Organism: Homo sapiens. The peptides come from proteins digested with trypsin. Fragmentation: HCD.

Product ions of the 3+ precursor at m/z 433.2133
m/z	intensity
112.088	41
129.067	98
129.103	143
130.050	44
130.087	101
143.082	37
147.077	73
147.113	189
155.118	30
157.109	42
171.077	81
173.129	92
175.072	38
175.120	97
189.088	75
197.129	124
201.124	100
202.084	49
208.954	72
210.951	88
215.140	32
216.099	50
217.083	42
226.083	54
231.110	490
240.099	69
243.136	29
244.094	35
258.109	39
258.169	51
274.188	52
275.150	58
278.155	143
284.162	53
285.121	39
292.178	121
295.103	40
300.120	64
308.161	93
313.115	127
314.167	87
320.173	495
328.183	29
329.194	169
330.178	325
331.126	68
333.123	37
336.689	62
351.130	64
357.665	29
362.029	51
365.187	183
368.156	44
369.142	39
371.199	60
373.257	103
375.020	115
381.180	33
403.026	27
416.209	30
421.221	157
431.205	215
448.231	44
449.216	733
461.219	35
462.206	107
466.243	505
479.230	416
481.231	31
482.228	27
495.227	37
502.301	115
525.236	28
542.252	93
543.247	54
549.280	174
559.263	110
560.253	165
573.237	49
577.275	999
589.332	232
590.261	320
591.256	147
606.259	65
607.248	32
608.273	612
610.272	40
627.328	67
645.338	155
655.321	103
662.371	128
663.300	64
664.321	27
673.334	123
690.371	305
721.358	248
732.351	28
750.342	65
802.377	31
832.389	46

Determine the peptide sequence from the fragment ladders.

Precursor m/z 433.2133, charge 3+, neutral mass 1296.618 Da.

y series, C-terminal residue first, counted from water plus a proton (19.018):
y1 147.113: +128.095 = K
y2 278.155: +131.042 = M
y3 365.187: +87.032 = S
y4 479.230: +114.043 = N
y5 608.273: +129.043 = E
y6 721.358: +113.085 = L/I
MH+ - last y ion: 576.27 = residues not identified by this step

From the N-terminus, the b series, with one proton (1.007) as its origin:
b2 320.173: +319.166 = tentatively R + Y, order unknown
b3 449.216: +129.043 = E
b4 577.275: +128.059 = Q

These steps get as far as [319.166 Da]EQLENSMK, leaving the gaps open. L = Leu or Ile.

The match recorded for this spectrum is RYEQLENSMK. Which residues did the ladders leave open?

319.166 = RY (calculated 319.164)
Whole peptide: calculated 1296.613 Da, measured 1296.618.

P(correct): 0.99
Fragment annotation: imm R-NH3 = 112.088 | y(1)-H2O = 129.103 | y(1)-NH3 = 130.087 | y(1) = 147.113 | NS internal = 202.084 | LE-CO internal = 215.140 | EN-CO internal = 216.099 | EN-H2O internal = 226.083 | EQ-H2O internal = 240.099 | LE internal = 243.136 | EN internal = 244.094 | EQ internal = 258.109 | y(2) = 278.155 | a(2) = 292.178 | ENS-H2O internal = 313.115 | b(2) = 320.173 | ENS internal = 331.126 | NSM internal = 333.123 | y(3) = 365.187 | y(9)^3 = 381.180 | y(7)-H2O^2 = 416.209 | a(3) = 421.221 | b(3)-H2O = 431.205 | b(3) = 449.216 | y(4)-H2O = 461.219 | y(4)-NH3 = 462.206 | y(4) = 479.230 | a(4) = 549.280 | b(4)-H2O = 559.263 | b(4)-NH3 = 560.253 | b(4) = 577.275 | y(5)-H2O = 590.261 | y(5) = 608.273 | b(5)-NH3 = 673.334 | y(6) = 721.358 | b(6)-NH3 = 802.377 | y(7)-NH3 = 832.389